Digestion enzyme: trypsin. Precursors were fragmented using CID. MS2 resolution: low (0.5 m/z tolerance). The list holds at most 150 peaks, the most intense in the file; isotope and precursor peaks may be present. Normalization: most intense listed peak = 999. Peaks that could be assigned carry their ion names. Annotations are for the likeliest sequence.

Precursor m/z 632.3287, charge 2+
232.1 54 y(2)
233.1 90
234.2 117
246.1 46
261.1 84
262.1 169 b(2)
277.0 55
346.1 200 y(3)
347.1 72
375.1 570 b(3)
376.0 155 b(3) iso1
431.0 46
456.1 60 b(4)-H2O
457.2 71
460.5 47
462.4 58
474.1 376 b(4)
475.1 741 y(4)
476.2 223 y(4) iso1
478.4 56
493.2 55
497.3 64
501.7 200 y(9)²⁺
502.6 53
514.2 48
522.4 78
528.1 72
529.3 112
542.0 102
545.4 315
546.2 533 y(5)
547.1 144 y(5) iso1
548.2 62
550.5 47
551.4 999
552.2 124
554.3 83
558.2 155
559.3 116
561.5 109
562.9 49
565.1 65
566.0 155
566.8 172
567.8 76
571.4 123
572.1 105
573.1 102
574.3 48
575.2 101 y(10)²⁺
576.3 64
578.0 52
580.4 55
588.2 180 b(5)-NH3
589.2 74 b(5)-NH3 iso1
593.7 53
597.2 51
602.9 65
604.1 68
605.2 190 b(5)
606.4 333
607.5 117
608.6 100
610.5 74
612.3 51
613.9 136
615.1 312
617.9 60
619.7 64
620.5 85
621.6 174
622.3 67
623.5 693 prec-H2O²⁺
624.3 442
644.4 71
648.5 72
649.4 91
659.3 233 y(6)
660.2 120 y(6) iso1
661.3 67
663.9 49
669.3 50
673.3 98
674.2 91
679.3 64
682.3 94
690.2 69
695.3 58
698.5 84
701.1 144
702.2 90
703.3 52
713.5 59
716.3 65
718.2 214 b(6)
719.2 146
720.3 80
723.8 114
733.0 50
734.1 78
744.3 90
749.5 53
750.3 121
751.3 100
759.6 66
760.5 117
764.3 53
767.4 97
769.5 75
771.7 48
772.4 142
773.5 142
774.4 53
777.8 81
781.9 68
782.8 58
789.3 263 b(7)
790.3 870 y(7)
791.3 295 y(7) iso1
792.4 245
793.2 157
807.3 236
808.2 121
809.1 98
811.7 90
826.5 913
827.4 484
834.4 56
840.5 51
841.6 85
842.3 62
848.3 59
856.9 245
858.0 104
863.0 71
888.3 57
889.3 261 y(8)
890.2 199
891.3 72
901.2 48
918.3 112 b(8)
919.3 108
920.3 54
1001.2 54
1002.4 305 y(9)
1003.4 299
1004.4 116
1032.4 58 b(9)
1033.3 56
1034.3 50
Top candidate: NFLVMLAENGR - 99%
Modifications: none; Formula: C55H90N16O16S; Monoisotopic mass: 1262.6441 Da; Intensity explained: 34%; Backbone bonds with an ion: 9 of 10; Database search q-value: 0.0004